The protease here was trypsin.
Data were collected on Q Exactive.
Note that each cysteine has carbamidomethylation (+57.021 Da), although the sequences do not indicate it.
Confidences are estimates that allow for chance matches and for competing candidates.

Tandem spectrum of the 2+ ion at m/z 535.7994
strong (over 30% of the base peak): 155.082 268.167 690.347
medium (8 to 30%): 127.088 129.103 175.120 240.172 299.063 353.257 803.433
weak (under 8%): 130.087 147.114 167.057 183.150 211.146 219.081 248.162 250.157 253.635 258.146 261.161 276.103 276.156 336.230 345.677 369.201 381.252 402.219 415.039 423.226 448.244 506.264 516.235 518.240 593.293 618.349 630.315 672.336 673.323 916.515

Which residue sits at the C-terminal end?
R (arginine).

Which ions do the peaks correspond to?
mz,ion
127.088,a2
155.082,b2
175.120,y1
183.150,int(PL-CO)
211.146,int(PL)
240.172,a3
250.157,b3-H2O
268.167,b3
345.677,y6^2+
353.257,a4
369.201,y3
381.252,b4
402.219,y7^2+
506.264,y4
516.235,int(PSHGH)
593.293,y5
672.336,y6-H2O
673.323,y6-NH3
690.347,y6
803.433,y7
916.515,y8

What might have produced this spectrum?
GPLLPSHGHR (prob. 99%)

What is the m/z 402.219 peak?
The signal at m/z 402.219 is annotated y7^2+: the last 7 residues (LPSHGHR), charge 2+.

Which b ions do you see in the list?
b2, b3 and b4.